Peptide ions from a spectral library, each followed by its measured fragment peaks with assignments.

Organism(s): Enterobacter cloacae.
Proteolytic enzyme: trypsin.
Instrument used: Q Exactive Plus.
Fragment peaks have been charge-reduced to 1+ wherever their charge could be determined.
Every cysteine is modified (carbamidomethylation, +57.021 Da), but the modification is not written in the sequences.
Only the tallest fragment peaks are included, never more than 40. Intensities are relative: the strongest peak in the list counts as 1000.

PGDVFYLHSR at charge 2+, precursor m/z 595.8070
129.103=398
130.087=153
136.076=134 <imm(Y)>
147.113=285
175.119=151 <y1>
177.102=123
189.070=179
228.135=115
229.094=141
270.109=678 <b3>
341.181=362 <a4>
356.071=151
357.067=492
369.178=172 <b4>
399.210=207 <y3>
476.248=316
489.267=195
512.294=220 <y4>
588.337=214
675.360=602 <y5>
701.421=179
791.392=126
822.427=947 <y6>
838.481=193
921.497=299 <y7>
933.588=116
953.507=262
963.490=144
1036.524=218 <y8>
1052.580=123
1093.547=617 <y9>
1109.596=1000
1189.748=215
1190.590=475
1222.683=188
1336.726=193
1450.769=293
1597.839=141
1637.837=279
1654.855=283
Match probability: 90%